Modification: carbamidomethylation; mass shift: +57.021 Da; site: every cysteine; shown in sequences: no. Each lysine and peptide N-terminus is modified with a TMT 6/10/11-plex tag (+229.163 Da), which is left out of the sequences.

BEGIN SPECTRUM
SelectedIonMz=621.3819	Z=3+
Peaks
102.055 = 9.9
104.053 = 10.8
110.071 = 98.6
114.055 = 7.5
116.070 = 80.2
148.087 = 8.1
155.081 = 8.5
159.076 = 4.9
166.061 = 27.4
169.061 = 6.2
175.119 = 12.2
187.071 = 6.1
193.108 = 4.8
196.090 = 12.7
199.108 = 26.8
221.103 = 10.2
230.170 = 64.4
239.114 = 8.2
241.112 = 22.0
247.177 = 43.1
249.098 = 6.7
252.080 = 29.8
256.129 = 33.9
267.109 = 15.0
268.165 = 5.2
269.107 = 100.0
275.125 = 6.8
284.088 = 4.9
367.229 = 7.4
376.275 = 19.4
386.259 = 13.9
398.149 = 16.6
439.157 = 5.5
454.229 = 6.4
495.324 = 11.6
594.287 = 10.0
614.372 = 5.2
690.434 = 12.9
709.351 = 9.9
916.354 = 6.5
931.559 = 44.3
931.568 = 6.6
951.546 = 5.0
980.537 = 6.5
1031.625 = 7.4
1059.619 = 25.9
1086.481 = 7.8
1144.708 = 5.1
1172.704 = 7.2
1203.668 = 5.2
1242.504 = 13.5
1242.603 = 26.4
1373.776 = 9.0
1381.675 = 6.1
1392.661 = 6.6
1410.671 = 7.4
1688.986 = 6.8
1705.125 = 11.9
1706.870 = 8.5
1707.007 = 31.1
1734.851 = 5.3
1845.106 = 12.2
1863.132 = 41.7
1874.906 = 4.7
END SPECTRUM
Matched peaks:
- 376.28: y1+
- 690.43: y4+
- 931.57: y6+
- 931.56: b4+
- 1059.62: b5+
- 1172.70: b6+
- 1373.78: b8+
- 1031.63: a5+
- 1144.71: a6+
- 230.17: whole tag
Call: KTQDQISNIK
ID confidence: probable, 90%
Other possibilities: none
Mods: only the fixed ones
Chemical formula: C73[13C]12H147N18[15N]3O24
Monoisotopic mass: 1861.1241 Da
Organism: Homo sapiens
Precursor neutral mass: 1861.124 Da
Residues whose order the peaks leave open: K1-D4, S7-N8

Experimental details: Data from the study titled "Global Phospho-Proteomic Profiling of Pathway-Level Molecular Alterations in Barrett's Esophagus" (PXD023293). organism=Homo sapiens. Conditions of this sample: material: esophageal biopsy; multiplexed: Barrett's esophagus, paired adjacent normal and non-Barrett's control biopsies. The enzyme used for digestion was trypsin. What were the spectra measured on? Q Exactive HF-X. Multiply charged fragments may be listed at their singly charged m/z, since the data were charge-deconvoluted.